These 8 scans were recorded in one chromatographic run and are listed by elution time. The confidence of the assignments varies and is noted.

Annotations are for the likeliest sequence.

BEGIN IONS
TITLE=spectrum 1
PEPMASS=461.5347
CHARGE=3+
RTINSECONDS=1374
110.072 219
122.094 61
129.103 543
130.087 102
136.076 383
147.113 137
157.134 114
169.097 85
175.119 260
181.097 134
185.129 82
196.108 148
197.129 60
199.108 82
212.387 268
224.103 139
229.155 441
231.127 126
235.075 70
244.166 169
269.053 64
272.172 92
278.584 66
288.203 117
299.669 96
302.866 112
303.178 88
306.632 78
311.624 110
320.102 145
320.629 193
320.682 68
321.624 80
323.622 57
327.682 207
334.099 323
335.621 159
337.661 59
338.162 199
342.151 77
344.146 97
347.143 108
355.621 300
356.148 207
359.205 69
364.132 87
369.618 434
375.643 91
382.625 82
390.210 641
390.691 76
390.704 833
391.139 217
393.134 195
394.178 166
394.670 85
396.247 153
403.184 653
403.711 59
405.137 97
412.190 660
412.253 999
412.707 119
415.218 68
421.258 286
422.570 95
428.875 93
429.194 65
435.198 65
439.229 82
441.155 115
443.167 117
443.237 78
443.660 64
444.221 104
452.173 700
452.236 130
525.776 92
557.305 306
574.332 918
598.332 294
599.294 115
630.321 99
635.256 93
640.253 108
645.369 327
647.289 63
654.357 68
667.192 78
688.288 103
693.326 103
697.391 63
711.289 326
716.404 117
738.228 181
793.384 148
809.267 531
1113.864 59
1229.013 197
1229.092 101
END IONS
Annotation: 110.07 (imm(H)), 175.12 (y1), 231.13 (y4^2), 235.08 (b2), 303.18 (y2), 320.63 (b6-H3PO4^2), 334.10 (b5^2), 356.15 (b7-H3PO4^2), 369.62 (b6^2), 390.21 (y3), 405.14 (b7^2), 428.88 (precursor-H3PO4^3), 441.16 (b4-H3PO4), 443.24 (y4-H2O), 444.22 (y4-NH3), 525.78 (y10-H3PO4^2), 557.31 (y5-NH3), 574.33 (y5), 599.29 (y11-H3PO4^2), 640.25 (b6-H3PO4), 645.37 (y6), 667.19 (b5), 711.29 (b7-H3PO4), 716.40 (y7), 738.23 (b6), 809.27 (b7)
Suggested sequence: SM(+15.99)S(+79.97)HQAAIASQR
Est. probability: 99%
Could also be: none
Calculated monoisotopic mass: 1381.5810 Da | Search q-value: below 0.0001

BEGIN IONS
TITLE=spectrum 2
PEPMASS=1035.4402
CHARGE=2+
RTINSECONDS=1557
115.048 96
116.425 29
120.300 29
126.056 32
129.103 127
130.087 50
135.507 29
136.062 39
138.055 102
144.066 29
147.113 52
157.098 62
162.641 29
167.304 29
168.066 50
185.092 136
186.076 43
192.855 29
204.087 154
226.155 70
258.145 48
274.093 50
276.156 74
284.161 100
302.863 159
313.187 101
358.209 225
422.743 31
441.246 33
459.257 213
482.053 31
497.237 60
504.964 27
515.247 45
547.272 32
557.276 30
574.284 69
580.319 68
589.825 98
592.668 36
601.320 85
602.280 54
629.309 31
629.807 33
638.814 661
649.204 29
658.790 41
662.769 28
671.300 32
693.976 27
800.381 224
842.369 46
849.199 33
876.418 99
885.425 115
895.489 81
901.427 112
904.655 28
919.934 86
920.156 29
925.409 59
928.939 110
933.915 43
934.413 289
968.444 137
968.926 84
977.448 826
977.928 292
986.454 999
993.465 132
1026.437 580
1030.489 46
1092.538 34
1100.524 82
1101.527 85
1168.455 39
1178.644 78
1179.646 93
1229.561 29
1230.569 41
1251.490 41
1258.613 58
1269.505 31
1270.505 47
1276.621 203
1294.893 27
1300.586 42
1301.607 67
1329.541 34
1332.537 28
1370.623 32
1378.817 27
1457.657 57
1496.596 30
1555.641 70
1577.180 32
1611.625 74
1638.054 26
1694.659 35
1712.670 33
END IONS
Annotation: 129.10 (y1-H2O), 130.09 (y1-NH3), 147.11 (y1), 313.19 (int. PSK), 358.21 (y3), 441.25 (y4-H2O), 459.26 (y4), 497.24 (b5-H2O), 515.25 (b5), 574.28 (y5), 602.28 (b6), 671.30 (b7-H3PO4), 800.38 (y7), 901.43 (y8), 933.92 (y17^2), 934.41 (y17^2 iso1), 1026.44 (precursor-NH3^2), 1100.52 (y10), 1101.53 (y10 iso1), 1168.46 (b11), 1229.56 (y11), 1230.57 (y11 iso1), 1251.49 (b12-H2O), 1269.51 (b12), 1270.51 (b12 iso1), 1694.66 (b16-NH3)
Suggested sequence: DSPSKSS(+79.97)AEAQTPEDTPNK with an M+1 precursor
Est. probability: 90%
Could also be: none
Calculated monoisotopic mass: 2067.8634 Da

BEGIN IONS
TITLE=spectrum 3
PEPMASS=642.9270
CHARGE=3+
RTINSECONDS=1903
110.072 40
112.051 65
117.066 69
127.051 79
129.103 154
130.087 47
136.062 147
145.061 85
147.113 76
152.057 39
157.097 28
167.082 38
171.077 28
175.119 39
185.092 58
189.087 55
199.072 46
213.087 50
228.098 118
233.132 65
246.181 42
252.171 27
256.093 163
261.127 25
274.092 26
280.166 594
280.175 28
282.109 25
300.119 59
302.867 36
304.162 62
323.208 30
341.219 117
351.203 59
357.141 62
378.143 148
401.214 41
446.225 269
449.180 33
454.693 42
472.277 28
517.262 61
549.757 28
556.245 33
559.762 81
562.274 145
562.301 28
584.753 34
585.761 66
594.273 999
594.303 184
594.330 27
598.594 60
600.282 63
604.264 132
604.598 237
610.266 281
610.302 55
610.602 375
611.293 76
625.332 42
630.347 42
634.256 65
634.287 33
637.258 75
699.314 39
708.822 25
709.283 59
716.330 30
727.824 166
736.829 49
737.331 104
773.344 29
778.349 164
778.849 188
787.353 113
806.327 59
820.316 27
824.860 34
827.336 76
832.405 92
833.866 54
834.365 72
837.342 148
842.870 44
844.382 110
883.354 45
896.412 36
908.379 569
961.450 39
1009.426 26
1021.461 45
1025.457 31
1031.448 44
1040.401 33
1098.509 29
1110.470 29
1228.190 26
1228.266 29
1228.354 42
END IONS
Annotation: 110.07 (imm(H)), 117.07 (a2), 127.05 (b2-H2O), 129.10 (y1-H2O), 130.09 (y1-NH3), 145.06 (b2), 147.11 (y1), 256.09 (b3-H2O), 282.11 (int. PSD-H2O), 300.12 (int. PSD), 357.14 (b4-H2O), 446.23 (y4), 517.26 (y5), 549.76 (y10^2), 600.28 (y11^2), 610.27 (precursor-H3PO4^3), 610.60 (precursor-H3PO4^3 iso1), 630.35 (y6), 699.31 (y13-H3PO4^2), 727.82 (y14-H3PO4^2), 778.35 (y15-H3PO4^2), 778.85 (y15-H3PO4^2 iso1), 827.34 (y15^2), 832.41 (y8), 842.87 (y16-H3PO4^2), 883.35 (y16-NH3^2), 961.45 (y9), 1098.51 (y10)
Suggested sequence: GSETGS(+79.97)ETHESDLAPSDK
Est. probability: 95%
Could also be: none
Calculated monoisotopic mass: 1925.7528 Da | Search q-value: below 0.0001

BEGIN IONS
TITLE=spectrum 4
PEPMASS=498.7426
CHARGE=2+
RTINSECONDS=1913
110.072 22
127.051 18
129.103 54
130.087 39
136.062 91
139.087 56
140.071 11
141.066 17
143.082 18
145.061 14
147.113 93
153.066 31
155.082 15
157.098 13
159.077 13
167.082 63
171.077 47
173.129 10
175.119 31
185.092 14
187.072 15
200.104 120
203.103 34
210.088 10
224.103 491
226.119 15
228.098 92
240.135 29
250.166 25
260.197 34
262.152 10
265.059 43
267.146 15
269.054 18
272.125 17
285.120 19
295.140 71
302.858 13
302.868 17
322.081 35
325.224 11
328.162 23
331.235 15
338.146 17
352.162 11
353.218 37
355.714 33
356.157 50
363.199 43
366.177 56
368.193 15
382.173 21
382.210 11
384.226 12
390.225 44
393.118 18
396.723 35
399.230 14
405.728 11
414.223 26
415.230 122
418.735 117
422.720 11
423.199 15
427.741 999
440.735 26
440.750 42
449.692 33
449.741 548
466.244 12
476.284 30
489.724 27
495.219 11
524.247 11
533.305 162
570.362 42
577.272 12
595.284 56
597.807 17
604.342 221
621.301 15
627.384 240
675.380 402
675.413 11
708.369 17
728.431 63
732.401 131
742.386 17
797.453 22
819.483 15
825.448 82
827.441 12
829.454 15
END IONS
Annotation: 129.10 (y1-H2O), 130.09 (y1-NH3), 147.11 (y1), 171.08 (b2-H3PO4), 250.17 (y5^2), 260.20 (y2), 269.05 (b2), 272.13 (b3-H3PO4), 331.24 (y3), 355.71 (y8-H2O^2), 399.23 (y9-H3PO4^2), 570.36 (y6), 627.38 (y7), 728.43 (y8), 797.45 (y9-H3PO4)
Suggested sequence: TS(+79.97)TGAPAAIK
Est. probability: 80%
Could also be: T(+79.97)STGAPAAIK (prob. 10%)

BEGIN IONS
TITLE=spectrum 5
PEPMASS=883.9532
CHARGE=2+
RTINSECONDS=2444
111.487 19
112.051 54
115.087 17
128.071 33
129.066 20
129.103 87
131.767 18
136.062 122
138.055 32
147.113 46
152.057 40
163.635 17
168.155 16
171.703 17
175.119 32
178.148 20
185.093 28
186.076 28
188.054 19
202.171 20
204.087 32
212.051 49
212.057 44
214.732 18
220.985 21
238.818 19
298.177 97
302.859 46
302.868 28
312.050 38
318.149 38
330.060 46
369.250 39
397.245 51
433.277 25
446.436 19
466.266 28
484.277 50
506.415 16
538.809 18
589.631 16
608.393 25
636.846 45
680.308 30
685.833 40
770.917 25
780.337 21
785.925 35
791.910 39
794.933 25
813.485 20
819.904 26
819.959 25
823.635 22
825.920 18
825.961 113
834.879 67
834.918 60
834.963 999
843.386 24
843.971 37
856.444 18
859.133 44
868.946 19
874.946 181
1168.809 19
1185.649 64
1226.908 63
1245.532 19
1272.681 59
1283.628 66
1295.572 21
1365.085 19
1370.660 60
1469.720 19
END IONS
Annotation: 129.10 (y1-H2O), 147.11 (y1), 185.09 (b2), 298.18 (b3), 369.25 (a4), 397.25 (b4), 433.28 (y4), 466.27 (b5-H2O), 484.28 (b5), 636.85 (y12-H3PO4^2), 685.83 (y12^2), 791.91 (y14^2), 834.96 (precursor-H3PO4^2), 874.95 (precursor-H2O^2), 1185.65 (y11-H3PO4), 1272.68 (y12-H3PO4), 1283.63 (y11), 1370.66 (y12), 1469.72 (y13)
Suggested sequence: SPLVSPSKS(+79.97)LEEGTKK
Est. probability: 65%
Could also be: SPLVSPS(+79.97)KSLEEGTKK (prob. 25%)

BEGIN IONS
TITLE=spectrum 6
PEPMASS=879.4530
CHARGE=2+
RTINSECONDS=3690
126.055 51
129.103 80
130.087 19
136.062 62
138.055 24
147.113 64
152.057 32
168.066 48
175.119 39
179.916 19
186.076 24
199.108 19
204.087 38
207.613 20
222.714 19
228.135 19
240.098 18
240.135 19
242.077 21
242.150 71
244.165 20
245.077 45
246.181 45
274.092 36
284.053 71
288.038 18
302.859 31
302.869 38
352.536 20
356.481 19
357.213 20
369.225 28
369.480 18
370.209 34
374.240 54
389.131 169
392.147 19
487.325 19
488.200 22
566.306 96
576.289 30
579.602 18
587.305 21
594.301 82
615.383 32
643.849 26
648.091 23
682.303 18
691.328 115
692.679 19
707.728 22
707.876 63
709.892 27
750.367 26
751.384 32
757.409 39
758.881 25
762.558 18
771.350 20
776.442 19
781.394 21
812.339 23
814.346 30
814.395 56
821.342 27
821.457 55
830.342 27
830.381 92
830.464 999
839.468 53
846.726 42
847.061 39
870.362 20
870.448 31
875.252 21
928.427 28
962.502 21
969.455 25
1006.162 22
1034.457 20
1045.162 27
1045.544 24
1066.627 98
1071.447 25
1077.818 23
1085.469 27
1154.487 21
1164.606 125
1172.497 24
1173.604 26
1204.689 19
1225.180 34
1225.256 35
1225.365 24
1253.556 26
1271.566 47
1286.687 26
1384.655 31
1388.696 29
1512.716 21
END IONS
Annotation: 129.10 (y1-H2O), 130.09 (y1-NH3), 147.11 (y1), 228.14 (int. QV), 242.15 (b2), 246.18 (y2), 357.21 (y3-NH3), 370.21 (b3), 374.24 (y3), 487.33 (y4), 566.31 (a5), 576.29 (b5-H2O), 587.31 (b11-H3PO4^2), 594.30 (b5), 615.38 (y5), 643.85 (b12-H3PO4^2), 707.88 (b13-H3PO4^2), 709.89 (y13-H3PO4^2), 750.37 (y13-NH3^2), 757.41 (b14-H3PO4^2), 758.88 (y13^2), 814.40 (y14-NH3^2), 830.46 (precursor-H3PO4^2), 870.45 (precursor-H2O^2), 962.50 (b9), 1045.54 (b10-H3PO4), 1066.63 (y10-H3PO4), 1164.61 (y10), 1173.60 (b11-H3PO4), 1286.69 (b12-H3PO4), 1384.66 (b12), 1388.70 (y12), 1512.72 (b13)
Suggested sequence: LQQSHPLSAT(+79.97)QIQVK
Est. probability: 55%
Could also be: LQQSHPLS(+79.97)ATQIQVK (prob. 45%)

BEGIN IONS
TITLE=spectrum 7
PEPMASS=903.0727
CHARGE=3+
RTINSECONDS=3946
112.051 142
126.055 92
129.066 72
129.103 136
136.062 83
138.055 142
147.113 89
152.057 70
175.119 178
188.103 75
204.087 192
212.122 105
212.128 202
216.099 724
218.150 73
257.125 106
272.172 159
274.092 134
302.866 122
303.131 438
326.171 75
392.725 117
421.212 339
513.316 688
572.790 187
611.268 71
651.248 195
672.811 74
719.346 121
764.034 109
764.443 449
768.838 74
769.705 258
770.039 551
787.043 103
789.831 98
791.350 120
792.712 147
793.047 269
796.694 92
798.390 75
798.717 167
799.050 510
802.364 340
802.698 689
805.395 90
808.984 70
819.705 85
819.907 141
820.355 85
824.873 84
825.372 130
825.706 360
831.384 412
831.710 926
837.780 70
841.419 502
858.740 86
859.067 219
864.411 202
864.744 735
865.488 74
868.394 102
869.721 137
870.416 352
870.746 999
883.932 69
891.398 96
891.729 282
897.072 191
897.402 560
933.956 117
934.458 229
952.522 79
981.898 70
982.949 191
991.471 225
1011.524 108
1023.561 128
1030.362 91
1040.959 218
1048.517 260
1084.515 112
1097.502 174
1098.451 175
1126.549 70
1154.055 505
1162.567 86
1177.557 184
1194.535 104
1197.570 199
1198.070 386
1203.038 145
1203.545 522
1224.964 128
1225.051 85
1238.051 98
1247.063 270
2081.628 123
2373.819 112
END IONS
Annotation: 175.12 (y1), 188.10 (a2), 216.10 (b2), 303.13 (b3), 326.17 (int. PDL), 392.73 (y6^2), 513.32 (y4), 572.79 (y10^2), 611.27 (b6-NH3), 719.35 (y13-H3PO4^2), 802.36 (y21^3), 802.70 (y21^3 iso1), 824.87 (y14^2), 825.37 (y14^2 iso1), 868.39 (y15^2), 870.42 (precursor-H3PO4^3), 870.75 (precursor-H3PO4^3 iso1), 897.07 (precursor-H2O^3), 897.40 (precursor-NH3^3), 933.96 (y17-H3PO4^2), 934.46 (y17-H3PO4^2 iso1), 982.95 (y17^2), 991.47 (y18-H3PO4^2), 1154.06 (y21-H3PO4^2), 1194.54 (y21-NH3^2), 1197.57 (y22-H3PO4^2), 1198.07 (y22-H3PO4^2 iso1), 1238.05 (y22-NH3^2)
Suggested sequence: TNSPDLDTQSLS(+79.97)HSSGTDRDPLQR
Est. probability: 65%
Could also be: TNSPDLDTQSLSHS(+79.97)SGTDRDPLQR (prob. 25%)

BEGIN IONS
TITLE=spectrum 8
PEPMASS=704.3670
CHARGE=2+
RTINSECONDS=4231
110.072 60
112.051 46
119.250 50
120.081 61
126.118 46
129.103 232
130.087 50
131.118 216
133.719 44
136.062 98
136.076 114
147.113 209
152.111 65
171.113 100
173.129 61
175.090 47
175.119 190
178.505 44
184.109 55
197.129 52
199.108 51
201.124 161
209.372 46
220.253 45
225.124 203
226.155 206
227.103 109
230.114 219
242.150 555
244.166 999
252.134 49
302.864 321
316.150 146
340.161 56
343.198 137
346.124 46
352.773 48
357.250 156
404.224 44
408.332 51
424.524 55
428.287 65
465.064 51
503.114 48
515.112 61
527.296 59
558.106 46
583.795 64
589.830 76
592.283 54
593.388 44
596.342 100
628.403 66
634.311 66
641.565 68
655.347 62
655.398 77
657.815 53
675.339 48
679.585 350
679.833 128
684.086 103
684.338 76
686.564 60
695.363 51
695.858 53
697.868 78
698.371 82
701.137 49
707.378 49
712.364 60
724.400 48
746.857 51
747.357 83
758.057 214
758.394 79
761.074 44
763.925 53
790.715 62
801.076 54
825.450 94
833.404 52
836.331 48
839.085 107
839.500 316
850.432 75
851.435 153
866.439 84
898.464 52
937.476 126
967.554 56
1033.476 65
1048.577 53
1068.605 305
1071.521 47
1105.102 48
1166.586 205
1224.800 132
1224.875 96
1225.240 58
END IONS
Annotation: 129.10 (y1-H2O), 130.09 (y1-NH3), 147.11 (y1), 225.12 (b2-NH3), 226.16 (y2-H2O), 242.15 (b2), 244.17 (y2), 343.20 (b3), 357.25 (y3), 428.29 (y4), 583.80 (y11^2), 628.40 (y6), 695.36 (precursor-H2O^2), 695.86 (precursor-NH3^2), 839.50 (y9-H3PO4), 866.44 (y8), 937.48 (y9), 967.55 (y10-H3PO4), 1033.48 (b10-H2O), 1068.61 (y11-H3PO4), 1166.59 (y11)
Suggested sequence: LQTQAS(+79.97)ATVAIPK
Est. probability: 95%
Could also be: none
Calculated monoisotopic mass: 1406.7170 Da | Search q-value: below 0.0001

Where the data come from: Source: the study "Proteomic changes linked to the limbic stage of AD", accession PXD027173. Material from Homo sapiens was analysed. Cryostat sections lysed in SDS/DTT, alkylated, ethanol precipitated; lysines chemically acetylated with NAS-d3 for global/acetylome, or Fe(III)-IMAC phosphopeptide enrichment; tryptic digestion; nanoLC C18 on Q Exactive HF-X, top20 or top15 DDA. Experimental condition: material: brain tissue, entorhinal cortex; clinical group: Alzheimer's disease (Braak stage III-IV); extract: Fe(III)-IMAC phosphopeptide enrichment. Peptides were produced with trypsin as the protease. Ion dissociation was performed by HCD.